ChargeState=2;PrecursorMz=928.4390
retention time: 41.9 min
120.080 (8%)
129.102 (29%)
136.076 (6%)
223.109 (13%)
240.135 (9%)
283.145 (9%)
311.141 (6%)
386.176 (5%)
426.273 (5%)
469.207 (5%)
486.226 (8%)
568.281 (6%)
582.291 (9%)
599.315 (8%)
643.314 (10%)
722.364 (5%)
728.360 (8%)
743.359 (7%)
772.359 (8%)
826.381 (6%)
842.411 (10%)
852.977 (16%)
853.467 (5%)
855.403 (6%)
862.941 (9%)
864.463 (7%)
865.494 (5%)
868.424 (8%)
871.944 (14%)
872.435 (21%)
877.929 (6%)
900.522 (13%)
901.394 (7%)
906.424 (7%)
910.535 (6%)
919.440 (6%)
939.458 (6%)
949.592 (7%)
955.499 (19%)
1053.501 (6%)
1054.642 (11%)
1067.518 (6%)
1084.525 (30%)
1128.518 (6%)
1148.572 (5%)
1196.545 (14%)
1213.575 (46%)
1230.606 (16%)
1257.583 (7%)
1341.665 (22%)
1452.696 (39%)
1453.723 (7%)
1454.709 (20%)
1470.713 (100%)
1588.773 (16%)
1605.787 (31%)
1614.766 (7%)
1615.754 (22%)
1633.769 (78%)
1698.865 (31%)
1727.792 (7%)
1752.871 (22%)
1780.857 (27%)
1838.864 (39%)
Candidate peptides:
1. KNENLENLEEKEYFG (99%)
Precursor mass error: -0.1 ppm; Organism: Homo sapiens; Observed mass: 1854.863 Da; Residues whose order the peaks leave open: N2-N4
Annotation: 120.080 -> imm(F), 136.076 -> imm(Y), 223.109 -> y2, 283.145 -> YF-CO internal, 311.141 -> YF internal, 386.176 -> y3, 469.207 -> b4-NH3, 486.226 -> b4, 568.281 -> KEYF internal, 582.291 -> b5-NH3, 599.315 -> b5, 643.314 -> y5, 728.360 -> b6, 772.359 -> y6, 842.411 -> b7, 855.403 -> y14-H2O++, 901.394 -> y7, 919.440 -> parent-H2O++, 955.499 -> b8, 1067.518 -> b9-NH3, 1084.525 -> b9, 1128.518 -> y9, 1196.545 -> b10-NH3, 1213.575 -> b10, 1257.583 -> y10, 1341.665 -> b11, 1452.696 -> b12-H2O, 1470.713 -> b12, 1605.787 -> a13, 1615.754 -> b13-H2O, 1633.769 -> b13, 1727.792 -> y14, 1780.857 -> b14

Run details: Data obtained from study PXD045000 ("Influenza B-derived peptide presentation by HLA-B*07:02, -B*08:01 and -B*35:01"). The sample material stems from Homo sapiens. Recorded for this sample: strain: C1R.B*07:02; material: B-lymphoblastoid cells; genotype: transfected with HLA-B*07:02; treatment: uninfected; extract: HLA class I peptides immunopurified with W6/32 antibody; fraction: pool 8. A protease was not used on the sample before the peptides were measured. Instrument | Q Exactive.